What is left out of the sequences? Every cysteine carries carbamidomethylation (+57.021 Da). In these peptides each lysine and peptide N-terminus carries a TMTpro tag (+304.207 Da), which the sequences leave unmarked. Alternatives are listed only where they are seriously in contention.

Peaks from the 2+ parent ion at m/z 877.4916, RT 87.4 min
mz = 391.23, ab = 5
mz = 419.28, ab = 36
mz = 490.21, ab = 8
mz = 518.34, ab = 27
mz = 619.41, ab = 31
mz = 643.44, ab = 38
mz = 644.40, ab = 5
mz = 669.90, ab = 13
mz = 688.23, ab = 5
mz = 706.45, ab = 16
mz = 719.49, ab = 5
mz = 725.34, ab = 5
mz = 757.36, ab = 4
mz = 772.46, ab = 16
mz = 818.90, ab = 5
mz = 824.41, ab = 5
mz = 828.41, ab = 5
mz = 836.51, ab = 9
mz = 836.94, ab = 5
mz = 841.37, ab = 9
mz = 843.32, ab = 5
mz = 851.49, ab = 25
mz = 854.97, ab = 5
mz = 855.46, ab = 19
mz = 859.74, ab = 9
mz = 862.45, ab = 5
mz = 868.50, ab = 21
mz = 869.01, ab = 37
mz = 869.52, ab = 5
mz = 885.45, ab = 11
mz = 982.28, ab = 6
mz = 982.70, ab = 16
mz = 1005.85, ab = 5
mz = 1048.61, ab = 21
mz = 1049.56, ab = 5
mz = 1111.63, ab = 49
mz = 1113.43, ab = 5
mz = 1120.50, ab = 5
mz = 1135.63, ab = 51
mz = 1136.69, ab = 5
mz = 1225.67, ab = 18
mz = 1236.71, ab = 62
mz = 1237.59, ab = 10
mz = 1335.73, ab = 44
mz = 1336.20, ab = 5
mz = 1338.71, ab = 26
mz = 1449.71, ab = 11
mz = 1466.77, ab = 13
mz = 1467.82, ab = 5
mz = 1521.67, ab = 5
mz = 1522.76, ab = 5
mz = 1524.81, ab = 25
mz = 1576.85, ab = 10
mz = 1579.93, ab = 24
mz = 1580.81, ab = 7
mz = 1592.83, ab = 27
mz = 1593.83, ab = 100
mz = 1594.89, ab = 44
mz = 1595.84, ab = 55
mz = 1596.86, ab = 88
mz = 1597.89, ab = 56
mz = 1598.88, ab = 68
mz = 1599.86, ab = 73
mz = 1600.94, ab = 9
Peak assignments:
mz,ion
1236.71,y10
1135.63,y9
1111.63,b7
1335.73,y11
643.44,y5
419.28,b1
619.41,b3
518.34,b2
1338.71,b9
851.49,b5-H2O
1579.93,b11
1048.61,y8
1225.67,b8
982.70,b6
706.45,b4
772.46,y6
1466.77,b10
885.45,y7
1449.71,b10-NH3
1237.59,y10+i
841.37,a5
490.21,a2
1580.81,b11+i
1467.82,b10+i
644.40,y5+i
869.52,b5
391.23,a1
1049.56,y8+i
1136.69,y9+i
Likeliest peptide: NVTSYLENLQIR, firm, 99%
Theoretical neutral mass: 1752.9695 Da
Cleavages seen: 11 of 11
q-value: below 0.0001
Protein: Chorismate synthase (aroC, A0A291Q388)
Neutral mass: 1752.969 Da
Residues whose order the peaks leave open: none

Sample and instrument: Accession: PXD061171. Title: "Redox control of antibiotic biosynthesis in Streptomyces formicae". Sample: Streptomyces formicae. Cleavage enzyme: trypsin. Which instrument and fragmentation? Orbitrap Eclipse and CID. Fragment m/z values are accurate only to about 0.5.